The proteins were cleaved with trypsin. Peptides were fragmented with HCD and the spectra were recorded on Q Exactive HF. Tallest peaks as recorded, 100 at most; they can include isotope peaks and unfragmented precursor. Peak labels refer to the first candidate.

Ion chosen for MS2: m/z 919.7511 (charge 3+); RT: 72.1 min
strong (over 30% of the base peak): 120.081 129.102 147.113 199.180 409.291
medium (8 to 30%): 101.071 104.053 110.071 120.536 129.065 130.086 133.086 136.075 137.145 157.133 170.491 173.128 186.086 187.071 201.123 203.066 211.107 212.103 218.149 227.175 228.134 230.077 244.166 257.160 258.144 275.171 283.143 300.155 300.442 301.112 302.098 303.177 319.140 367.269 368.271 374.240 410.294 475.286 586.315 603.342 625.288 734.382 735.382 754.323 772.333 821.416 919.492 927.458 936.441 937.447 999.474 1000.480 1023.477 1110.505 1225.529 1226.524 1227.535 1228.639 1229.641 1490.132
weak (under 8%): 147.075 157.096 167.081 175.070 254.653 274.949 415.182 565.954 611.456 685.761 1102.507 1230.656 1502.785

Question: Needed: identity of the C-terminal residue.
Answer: Lysine, written K.

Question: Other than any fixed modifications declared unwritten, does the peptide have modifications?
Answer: Yes. On the peptide: deamidation on N18.

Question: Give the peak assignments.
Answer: 101.071 is imm(Q), 104.053 is imm(M), 120.081 is imm(F), 129.102 is y1-H2O, 130.086 is y1-NH3, 147.113 is y1, 199.180 is a2, 227.175 is b2, 257.160 is y2-H2O, 258.144 is y2-NH3, 275.171 is y2, 300.155 is DAL internal, 301.112 is NDA internal, 302.098 is EDG internal, 374.240 is y3, 415.182 is LEDG internal, 475.286 is y4, 586.315 is y5-NH3, 603.342 is y5, 734.382 is y6, 735.382 is y6 M+1, 754.323 is b7-H2O, 772.333 is b7, 821.416 is y7, 936.441 is y8, 937.447 is y8 M+1, 1023.477 is y9, 1110.505 is y10, 1225.529 is y11, 1226.524 is y11 M+1, 1227.535 is y11 M+2

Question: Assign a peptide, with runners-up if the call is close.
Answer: LLEDGEDFSLNDALDSSN(deam)SMQTVQK [99%]